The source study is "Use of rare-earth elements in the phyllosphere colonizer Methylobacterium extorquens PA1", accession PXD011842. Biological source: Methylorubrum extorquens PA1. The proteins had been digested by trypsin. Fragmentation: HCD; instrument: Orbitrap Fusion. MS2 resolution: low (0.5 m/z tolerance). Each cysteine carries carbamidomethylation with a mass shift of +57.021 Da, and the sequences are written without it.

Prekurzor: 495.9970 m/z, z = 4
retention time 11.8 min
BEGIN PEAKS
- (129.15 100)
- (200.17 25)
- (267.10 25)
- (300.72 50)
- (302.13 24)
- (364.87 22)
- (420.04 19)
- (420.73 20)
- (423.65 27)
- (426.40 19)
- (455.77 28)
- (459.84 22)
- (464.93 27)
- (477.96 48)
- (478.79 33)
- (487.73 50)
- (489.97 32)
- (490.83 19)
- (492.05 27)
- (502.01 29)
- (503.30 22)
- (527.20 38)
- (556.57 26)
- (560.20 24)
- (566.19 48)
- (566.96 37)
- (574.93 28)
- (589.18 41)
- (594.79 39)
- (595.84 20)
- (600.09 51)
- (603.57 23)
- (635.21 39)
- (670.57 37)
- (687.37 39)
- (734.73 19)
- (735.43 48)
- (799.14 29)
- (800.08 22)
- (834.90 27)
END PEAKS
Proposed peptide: AKNAQEAHEAVRPTDMGR (secure)
Molecular formula: C80H133N29O28S
Calculated monoisotopic mass: 1979.9596 Da
Error: -0.3 ppm
Explained intensity: 26%
Cleavages seen: 7 of 17
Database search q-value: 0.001
Taxon: Methylorubrum extorquens
Neutral mass: 1979.959 Da
Ion assignments:
BEGIN PEAKS
- (129.15 100) unknown
- (200.17 25) b2
- (267.10 25) unknown
- (300.72 50) unknown
- (302.13 24) unknown
- (364.87 22) unknown
- (420.04 19) unknown
- (420.73 20) unknown
- (423.65 27) y11+++
- (426.40 19) unknown
- (455.77 28) unknown
- (459.84 22) unknown
- (464.93 27) unknown
- (477.96 48) y4
- (478.79 33) unknown
- (487.73 50) unknown
- (489.97 32) unknown
- (490.83 19) unknown
- (492.05 27) unknown
- (502.01 29) y9++ or b14+++
- (503.30 22) unknown
- (527.20 38) unknown
- (556.57 26) unknown
- (560.20 24) unknown
- (566.19 48) y10++
- (566.96 37) unknown
- (574.93 28) unknown
- (589.18 41) unknown
- (594.79 39) y16+++
- (595.84 20) unknown
- (600.09 51) unknown
- (603.57 23) unknown
- (635.21 39) y11++
- (670.57 37) y12++
- (687.37 39) unknown
- (734.73 19) y13++
- (735.43 48) unknown
- (799.14 29) y14++
- (800.08 22) unknown
- (834.90 27) unknown
END PEAKS